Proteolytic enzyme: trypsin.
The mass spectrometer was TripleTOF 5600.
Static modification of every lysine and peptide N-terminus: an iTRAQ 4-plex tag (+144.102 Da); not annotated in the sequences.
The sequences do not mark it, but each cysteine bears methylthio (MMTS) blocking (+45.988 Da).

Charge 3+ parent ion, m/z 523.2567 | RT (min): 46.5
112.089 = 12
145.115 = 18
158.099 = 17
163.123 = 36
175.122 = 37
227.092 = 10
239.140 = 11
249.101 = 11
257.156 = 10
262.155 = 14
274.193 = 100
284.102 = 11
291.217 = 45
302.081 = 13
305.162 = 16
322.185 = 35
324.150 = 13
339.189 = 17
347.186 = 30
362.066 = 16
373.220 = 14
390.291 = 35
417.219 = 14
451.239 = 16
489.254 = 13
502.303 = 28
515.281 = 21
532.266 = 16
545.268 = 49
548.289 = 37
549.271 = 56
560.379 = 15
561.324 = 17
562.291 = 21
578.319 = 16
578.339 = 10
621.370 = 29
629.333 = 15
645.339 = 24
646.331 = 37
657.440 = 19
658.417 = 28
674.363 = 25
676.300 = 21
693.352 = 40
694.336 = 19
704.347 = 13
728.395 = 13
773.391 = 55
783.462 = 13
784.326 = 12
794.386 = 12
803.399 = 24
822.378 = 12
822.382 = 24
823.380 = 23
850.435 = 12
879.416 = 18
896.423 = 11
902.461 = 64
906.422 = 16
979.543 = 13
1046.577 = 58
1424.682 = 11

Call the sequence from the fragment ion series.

Given a precursor m/z of 523.2567 and a charge of 3+, the neutral mass equals 1566.748 Da.

Reading the y ions from the C-terminus, with water plus a proton (19.018) as the start:
y1 175.122: +156.104 = R
y2 322.185: +147.063 = F
y3 451.239: +129.054 = E
y4 548.289: +97.050 = P
y5 645.339: +97.050 = P
Subtract the last y ion from the whole peptide (MH+): 922.42 = an open gap

We read the b series from the N-terminus, starting from a proton (1.007):
b(n) 578.319: +577.312 = an open gap
b(n) 693.352: +115.033 = D
b(n) 822.382: +129.030 = E

b 822.382 plus y 645.339 differs from the neutral mass plus two protons by 101.04 = T

These steps get as far as <gap 577.312>DETPPEFR, leaving the gaps open.

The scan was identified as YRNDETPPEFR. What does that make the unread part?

577.312 Da is (itraq4)-YRN, whose residues add up to 577.309.
The peptide's calculated mass is 1566.755 Da.

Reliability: 99%
Peak labels: immonium R-NH3 (112.089); y1+ (175.122); y2-NH3+ (305.162); y2+ (322.185); y3+ (451.239); y4+ (548.289); b3+ (578.319); y5+ (645.339); b4+ (693.352); b5+ (822.382); b5+ M+1 (823.380); b6-NH3+ (906.422)